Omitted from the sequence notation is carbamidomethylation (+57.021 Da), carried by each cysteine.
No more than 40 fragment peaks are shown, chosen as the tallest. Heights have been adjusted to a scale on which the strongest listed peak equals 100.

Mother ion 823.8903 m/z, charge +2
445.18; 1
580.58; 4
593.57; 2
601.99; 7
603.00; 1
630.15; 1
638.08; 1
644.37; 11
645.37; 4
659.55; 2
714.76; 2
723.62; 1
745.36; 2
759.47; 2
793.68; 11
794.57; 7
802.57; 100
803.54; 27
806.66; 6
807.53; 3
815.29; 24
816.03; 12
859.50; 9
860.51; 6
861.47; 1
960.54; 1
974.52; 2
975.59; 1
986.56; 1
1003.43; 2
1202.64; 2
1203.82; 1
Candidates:
1. ADSVSSNHTLSSNATR (prob. 60%)
2. QEKEDEPM[Oxidation]AKKPNS (prob. 5%)
The evidence is split between these peptides.
Measured neutral mass: 1645.766 Da
Peak annotations under the best match: {"b7-17": 644.37, "b7-17 iso1": 645.37}

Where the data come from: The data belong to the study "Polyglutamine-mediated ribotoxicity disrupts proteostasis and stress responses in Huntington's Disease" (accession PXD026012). Species in the dataset: Homo sapiens and Mus musculus. The sample: method: CID, ion trap MS/MS peak list (MaxQuant). The protease here was trypsin. Fragment masses are of low resolution, good to about 0.5 m/z.